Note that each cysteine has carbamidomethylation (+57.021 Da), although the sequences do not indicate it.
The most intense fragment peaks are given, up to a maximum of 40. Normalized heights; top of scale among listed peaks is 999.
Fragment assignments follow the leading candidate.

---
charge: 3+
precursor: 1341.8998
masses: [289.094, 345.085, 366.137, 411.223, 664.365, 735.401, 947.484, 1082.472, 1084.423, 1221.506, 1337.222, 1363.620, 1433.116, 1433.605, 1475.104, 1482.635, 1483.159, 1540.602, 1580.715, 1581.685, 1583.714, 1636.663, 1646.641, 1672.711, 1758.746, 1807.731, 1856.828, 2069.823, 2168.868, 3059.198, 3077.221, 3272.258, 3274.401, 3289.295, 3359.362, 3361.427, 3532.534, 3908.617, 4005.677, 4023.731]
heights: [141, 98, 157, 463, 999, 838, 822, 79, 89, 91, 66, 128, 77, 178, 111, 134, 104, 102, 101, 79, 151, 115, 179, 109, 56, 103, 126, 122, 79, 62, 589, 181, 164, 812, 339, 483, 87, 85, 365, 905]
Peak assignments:
ion	m/z
y_3+ +YTK	411.223
y_6+ +PGV	664.365
y_7+ +A	735.401
y_9+ +PD	947.484
y_13+	1363.620
y_15+ +GY	1583.714
y_17+ +SW	1856.828
y_26++	1433.116
y_27++ +V	1482.635
y_29++ +PV	1580.715
y_31+ +GG	3274.401
y_32+ +S	3361.427
y_37+	3908.617
b_29+	3077.221
b_31+ +PD	3289.295
y_32-NH3++	1672.711
y_34-NH3++	1758.746
b_3-H2O+	345.085
b_29-H2O+	3059.198
b_31-NH3+	3272.258
int(CQ)	289.094
Proposed peptide: DSCQGDSGGPVVCNGELQGIVSWGYGCAQPDAPGVYTK and a calcium ion in place of two protons (+37.947 Da), position not fixed by the fragments
Match probability: 40%
Not ruled out: anything else, 60%
Observed mass: 4022.678 Da

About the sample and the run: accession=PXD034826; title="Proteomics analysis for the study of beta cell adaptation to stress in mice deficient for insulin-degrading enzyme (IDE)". The sample analysed here came from Mus musculus. Recorded for this sample: strain: NOD; material: pancreatic islets. Protein cleavage by trypsin. Instrument for these spectra: timsTOF. Fragment m/z values are singly charged equivalents where a charge could be assigned, and as recorded otherwise.